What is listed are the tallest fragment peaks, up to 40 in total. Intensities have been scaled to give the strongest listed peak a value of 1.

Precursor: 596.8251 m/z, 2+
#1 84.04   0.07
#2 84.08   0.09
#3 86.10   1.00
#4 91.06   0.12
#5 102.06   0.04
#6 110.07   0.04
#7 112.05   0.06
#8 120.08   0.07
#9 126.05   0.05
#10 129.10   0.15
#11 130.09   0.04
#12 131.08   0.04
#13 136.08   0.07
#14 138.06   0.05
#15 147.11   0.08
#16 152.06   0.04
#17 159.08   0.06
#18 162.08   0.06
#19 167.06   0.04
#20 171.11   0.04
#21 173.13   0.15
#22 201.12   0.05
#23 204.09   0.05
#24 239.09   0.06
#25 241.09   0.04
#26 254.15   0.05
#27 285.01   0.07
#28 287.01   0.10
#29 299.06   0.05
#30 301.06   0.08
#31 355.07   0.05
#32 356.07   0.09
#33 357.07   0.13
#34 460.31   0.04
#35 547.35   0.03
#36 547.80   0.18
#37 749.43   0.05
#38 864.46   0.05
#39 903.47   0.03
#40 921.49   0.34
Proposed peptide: ASIGDTTSSLLK (0.99)
Modifications: none
Chemical formula: C50H89N13O20
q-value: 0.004
Source protein: Intermembrane lipid transfer protein VPS13C (VPS13C, Q709C8)
Protein positions: 598-609
Organism: Homo sapiens
Order not shown by the fragments: A1-S2, D5-T7, S9-L11
Annotated peaks: y1 +K = 147.11, y4 +SLL = 460.31, y5 +S = 547.35, y8 +DTT = 864.46, y9 +G = 921.49, b2 +AS = 159.08, y1-H2O = 129.10, y1-NH3 = 130.09, y9-H2O = 903.47, b3-H2O = 254.15, a2 = 131.08, internal IG = 171.11, internal SI-CO = 173.13, internal SI = 201.12, immonium K-NH3 = 84.08, immonium L/I = 86.10

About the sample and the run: Species: Homo sapiens. Sample details: material: kidney tumour tissue; clinical group: renal cell carcinoma; extract: HLA class I immunopeptides (W6/32 immunoprecipitation); fraction: 2. The experiment did not involve protease digestion of the sample. The instrument in this experiment was Q Exactive HF.